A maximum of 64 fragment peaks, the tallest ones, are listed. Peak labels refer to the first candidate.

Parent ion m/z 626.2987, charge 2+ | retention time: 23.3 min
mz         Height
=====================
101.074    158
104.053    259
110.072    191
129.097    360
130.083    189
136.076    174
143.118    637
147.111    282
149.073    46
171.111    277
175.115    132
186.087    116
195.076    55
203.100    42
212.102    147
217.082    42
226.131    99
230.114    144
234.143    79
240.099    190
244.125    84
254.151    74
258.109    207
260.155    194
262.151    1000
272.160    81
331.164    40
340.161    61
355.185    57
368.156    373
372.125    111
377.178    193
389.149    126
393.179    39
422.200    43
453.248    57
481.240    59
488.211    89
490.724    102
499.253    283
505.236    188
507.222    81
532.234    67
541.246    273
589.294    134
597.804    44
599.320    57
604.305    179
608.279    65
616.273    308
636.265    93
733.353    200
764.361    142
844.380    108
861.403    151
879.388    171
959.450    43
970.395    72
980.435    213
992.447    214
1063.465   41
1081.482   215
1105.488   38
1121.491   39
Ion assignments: [(147.111, "y1"), (393.179, "y3"), (507.222, "y4"), (636.265, "y5"), (764.361, "y6"), (879.388, "y7"), (980.435, "y8"), (490.724, "y8++"), (1081.482, "y9"), (541.246, "y9++"), (171.111, "b2"), (272.160, "b3"), (1105.488, "b10"), (244.125, "y2-H2O"), (1063.465, "y9-H2O"), (532.234, "y9-H2O++"), (254.151, "b3-H2O"), (143.118, "a2"), (104.053, "immonium M")]
Candidates: {"GLTTDKENMDK": "almost certain, 99%"}
PTMs: none | Share of listed intensity explained: 32% | Precursor neutral mass: 1250.583 Da | Order not shown by the fragments: G1-L2, M9-D10

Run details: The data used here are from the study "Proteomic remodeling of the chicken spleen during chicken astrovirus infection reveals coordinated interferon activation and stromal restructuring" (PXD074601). Sample organism: Gallus gallus. The sample: strain: specific-pathogen-free White Leghorn; material: spleen; time: 4 days post-infection. Digestion was done with trypsin. Spectra were acquired on Q Exactive.